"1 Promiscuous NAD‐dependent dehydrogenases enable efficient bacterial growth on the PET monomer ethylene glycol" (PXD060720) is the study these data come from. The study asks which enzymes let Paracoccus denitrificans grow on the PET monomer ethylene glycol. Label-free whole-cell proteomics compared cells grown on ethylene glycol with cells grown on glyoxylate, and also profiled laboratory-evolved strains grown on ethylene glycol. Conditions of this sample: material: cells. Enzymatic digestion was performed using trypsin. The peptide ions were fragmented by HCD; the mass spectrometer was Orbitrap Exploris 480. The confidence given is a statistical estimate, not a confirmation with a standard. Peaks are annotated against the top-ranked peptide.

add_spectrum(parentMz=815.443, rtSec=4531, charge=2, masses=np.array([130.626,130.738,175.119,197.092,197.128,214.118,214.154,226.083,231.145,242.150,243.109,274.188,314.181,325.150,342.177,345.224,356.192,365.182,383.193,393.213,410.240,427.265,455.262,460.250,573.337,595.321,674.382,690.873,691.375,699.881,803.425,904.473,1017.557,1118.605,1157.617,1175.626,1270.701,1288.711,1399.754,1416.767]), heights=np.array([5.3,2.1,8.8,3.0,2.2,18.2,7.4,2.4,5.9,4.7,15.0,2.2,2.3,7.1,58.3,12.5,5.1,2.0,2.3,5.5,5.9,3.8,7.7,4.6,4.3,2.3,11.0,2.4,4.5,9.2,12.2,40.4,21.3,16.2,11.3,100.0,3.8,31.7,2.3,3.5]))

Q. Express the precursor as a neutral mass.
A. That works out to 1628.871 Da: (m/z − 1.00728) × 2.

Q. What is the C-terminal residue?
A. R (arginine).

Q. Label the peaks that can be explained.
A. 175.119 -> y1 +R, 274.188 -> y2 +V, 345.224 -> y3 +A, 460.250 -> y4 +D, 573.337 -> y5 +L, 674.382 -> y6 +T, 803.425 -> y7 +E, 904.473 -> y8 +T, 1017.557 -> y9 +L, 1118.605 -> y10 +T, 1175.626 -> y11 +G, 1288.711 -> y12 +I, 1416.767 -> y13 +Q, 214.118 -> b2 +VN, 342.177 -> b3 +Q, 455.262 -> b4 +I, 393.213 -> y7-H2O(2+), 1157.617 -> y11-H2O, 1270.701 -> y12-H2O, 1399.754 -> y13-NH3, 699.881 -> y13-H2O(2+), 197.092 -> b2-NH3, 325.150 -> b3-NH3, 595.321 -> b6-H2O, 314.181 -> a3, 427.265 -> a4, 214.154 -> QI-CO internal, 242.150 -> QI internal, 243.109 -> NQ internal, 356.192 -> NQI internal

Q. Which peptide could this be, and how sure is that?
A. {"VNQIGTLTETLDAVR": 0.99}

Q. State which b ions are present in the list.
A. b2, b3 and b4.

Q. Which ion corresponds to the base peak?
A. m/z 1175.626, ion y11, the last 11 residues (GTLTETLDAVR), charge 1+.